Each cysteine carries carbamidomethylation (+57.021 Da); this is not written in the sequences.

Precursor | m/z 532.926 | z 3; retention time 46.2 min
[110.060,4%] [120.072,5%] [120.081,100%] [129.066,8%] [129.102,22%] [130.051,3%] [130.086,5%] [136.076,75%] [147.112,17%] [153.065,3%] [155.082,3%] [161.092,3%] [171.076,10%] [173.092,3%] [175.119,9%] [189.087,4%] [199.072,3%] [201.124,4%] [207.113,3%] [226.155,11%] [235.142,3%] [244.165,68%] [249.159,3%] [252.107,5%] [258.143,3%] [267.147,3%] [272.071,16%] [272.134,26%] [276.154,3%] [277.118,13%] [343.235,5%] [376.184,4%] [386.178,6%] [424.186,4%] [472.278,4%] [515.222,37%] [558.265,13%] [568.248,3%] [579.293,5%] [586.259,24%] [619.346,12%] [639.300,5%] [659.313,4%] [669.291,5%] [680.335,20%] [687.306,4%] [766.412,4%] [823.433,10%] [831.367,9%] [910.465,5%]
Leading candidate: RN(+0.98)GGEATSGFFEVPK, probability 99%
Modifications: deamidation on N2; Monoisotopic mass: 1595.7580 Da; Share of listed intensity explained: 70%; Taxon: Escherichia coli; Precursor neutral mass: 1595.756 Da; Residues whose order the peaks leave open: R1-N2
Ion assignments:
| m/z | ion |
|---|---|
| 120.081 | immonium F |
| 244.165 | y2 |
| 515.222 | b5 |
| 272.134 | b2 |
| 586.259 | b6 |
| 129.102 | y1-H2O |
| 147.112 | y1 |
| 558.265 | a6 |
| 277.118 | FE internal |
| 619.346 | y5 |
| 226.155 | y2-H2O |
| 171.076 | TS-H2O internal |
| 823.433 | y7 |
| 831.367 | b9 |
| 386.178 | b4 |
| 343.235 | y3 |
| 669.291 | b7-H2O |
| 910.465 | y8 |
| 130.086 | y1-NH3 |
| 687.306 | b7 |
| 376.184 | FEV internal |
| 472.278 | y4 |
| 424.186 | FFE internal |
| 189.087 | TS internal |
| 659.313 | a7 |
| 766.412 | y6 |
| 161.092 | TS-CO internal |
| 568.248 | b6-H2O |
| 173.092 | AT internal |
| 155.082 | AT-H2O internal |

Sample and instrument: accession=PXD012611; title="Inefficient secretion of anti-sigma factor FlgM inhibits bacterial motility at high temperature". The sample analysed here came from Escherichia coli. The study compares the proteome and transcriptome of Escherichia coli grown at 37°C and at febrile 42°C to explain why motility drops at high temperature. Proteomes were measured by data-independent acquisition, with a project-specific spectral library built from a pooled peptide sample split into high-pH fractions. Sample conditions: run type: fraction series; material: cells; pool: peptides of all growth temperatures (37°C and 42°C); extract: high pH reversed-phase peptide fraction. Peptides were generated by digestion with trypsin. Instrument = Q Exactive.